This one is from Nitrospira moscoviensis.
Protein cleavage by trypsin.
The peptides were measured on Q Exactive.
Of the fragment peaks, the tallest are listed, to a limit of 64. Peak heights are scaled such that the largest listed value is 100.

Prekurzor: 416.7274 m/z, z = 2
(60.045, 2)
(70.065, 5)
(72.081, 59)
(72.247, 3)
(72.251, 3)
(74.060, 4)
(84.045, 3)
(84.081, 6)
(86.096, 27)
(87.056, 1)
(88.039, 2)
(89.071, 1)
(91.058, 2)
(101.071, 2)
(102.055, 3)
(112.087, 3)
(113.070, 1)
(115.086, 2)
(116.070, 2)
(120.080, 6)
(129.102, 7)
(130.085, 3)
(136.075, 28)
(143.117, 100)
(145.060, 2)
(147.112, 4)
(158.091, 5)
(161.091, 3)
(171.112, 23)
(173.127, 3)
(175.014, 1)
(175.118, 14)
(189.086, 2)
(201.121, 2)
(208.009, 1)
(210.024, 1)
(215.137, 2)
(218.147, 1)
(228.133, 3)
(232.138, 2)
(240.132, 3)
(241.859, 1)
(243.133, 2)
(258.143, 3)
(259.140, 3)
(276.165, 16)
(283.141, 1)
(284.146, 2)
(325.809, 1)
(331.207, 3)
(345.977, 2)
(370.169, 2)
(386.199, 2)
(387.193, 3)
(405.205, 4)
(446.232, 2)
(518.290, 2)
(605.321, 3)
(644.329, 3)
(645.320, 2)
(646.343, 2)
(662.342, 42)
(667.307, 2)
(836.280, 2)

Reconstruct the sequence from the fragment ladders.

The 2+ precursor ion, m/z 416.7274, has neutral mass 831.440 Da.

y ions: C-terminus first, starting mass water plus a proton (19.018):
y1 175.118: +156.100 = R
y2 276.165: +101.047 = T
y3 405.205: +129.040 = E
y4 518.290: +113.085 = L/I
y5 605.321: +87.031 = S
y6 662.342: +57.021 = G
Difference between MH+ and the last y ion: 170.11 = a gap that may be A + V, or G + L/I (this step gives no order)

The b series goes from the N-terminus, and its starting value is a proton (1.007):
b2 171.112: +170.105 = a gap that may be A + V, or G + L/I (this step gives no order)
b3 228.133: +57.021 = G

So far the sequence reads {170.105}GSLETR, with masses in place of the unread parts. Any L could be I.

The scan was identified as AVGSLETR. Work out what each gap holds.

170.105 Da is AV, whose residues add up to 170.106.
The peptide's calculated mass is 831.445 Da.

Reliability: confident, 99%
Fragment matches:
143.117	a2+
72.081	Imm-V
662.342	y6+
86.096	Imm-L/I
171.112	b2+
276.165	y2+
175.118	y1+
158.091	y1-NH3+
74.060	Imm-T
405.205	y3+
84.045	Imm-E-H2O
173.127	internal-SL-CO
605.321	y5+
644.329	y6-H2O+
240.132	internal-GSL-H2O
259.140	y2-NH3+
228.133	b3+
258.143	internal-GSL
387.193	y3-H2O+
112.087	Imm-R-NH3
102.055	Imm-E
518.290	y4+
201.121	internal-SL
145.060	internal-GS
215.137	internal-LE-CO
60.045	Imm-S
243.133	internal-LE
645.320	y6-NH3+